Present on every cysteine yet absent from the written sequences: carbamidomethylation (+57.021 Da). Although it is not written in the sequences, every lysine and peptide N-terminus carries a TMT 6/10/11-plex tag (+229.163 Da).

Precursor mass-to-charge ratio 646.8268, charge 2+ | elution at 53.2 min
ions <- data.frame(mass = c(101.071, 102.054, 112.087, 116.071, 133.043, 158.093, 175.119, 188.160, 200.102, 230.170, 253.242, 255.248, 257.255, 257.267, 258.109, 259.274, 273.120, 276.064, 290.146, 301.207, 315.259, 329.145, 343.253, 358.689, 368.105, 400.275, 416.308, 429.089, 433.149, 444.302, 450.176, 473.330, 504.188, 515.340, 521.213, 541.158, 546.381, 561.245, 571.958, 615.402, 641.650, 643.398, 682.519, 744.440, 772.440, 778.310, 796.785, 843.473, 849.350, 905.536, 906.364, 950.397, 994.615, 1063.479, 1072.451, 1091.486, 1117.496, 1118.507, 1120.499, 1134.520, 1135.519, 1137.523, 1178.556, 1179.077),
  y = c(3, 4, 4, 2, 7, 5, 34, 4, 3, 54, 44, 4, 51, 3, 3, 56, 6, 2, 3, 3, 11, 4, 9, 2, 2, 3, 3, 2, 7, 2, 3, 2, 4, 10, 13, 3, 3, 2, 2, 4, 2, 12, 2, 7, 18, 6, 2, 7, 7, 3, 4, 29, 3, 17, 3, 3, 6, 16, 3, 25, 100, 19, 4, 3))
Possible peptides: {"ITAQEACDR": "99%"}
PTMs: only the fixed ones
Chemical formula: C49[13C]4H90N15[15N]O19S
Explained intensity: 40%
Cleavages seen: 8 of 8
Observed mass: 1291.639 Da
Identified fragments:
y1: 175.119
y2: 290.146
y3: 450.176
y4: 521.213
y6: 778.310
y7: 849.350
y8: 950.397
b1: 343.253
b2: 444.302
b3: 515.340
b4: 643.398
b5: 772.440
b6: 843.473
y1-NH3: 158.093
y2-NH3: 273.120
y3-NH3: 433.149
y4-NH3: 504.188
a1: 315.259
a2: 416.308
a4: 615.402
a5: 744.440
int AQE: 329.145
imm(Q): 101.071
imm(E): 102.054
imm(R-NH3): 112.087
imm(C(cam)): 133.043
cleaved tag: 230.170

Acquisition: This one is from Mytilus galloprovincialis. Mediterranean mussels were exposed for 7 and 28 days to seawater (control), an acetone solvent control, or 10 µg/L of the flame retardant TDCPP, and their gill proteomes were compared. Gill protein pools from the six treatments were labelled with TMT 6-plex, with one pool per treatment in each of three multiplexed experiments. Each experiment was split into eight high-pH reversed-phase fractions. Recorded for this sample: run type: fraction series; material: gills; mixed conditions: control, solvent control (acetone) and TDCPP 10 µg/L at 7 and 28 days; extract: high pH reversed-phase peptide fraction; fraction: fraction 1. Proteolytic enzyme: trypsin. Data acquired on LTQ Orbitrap Elite.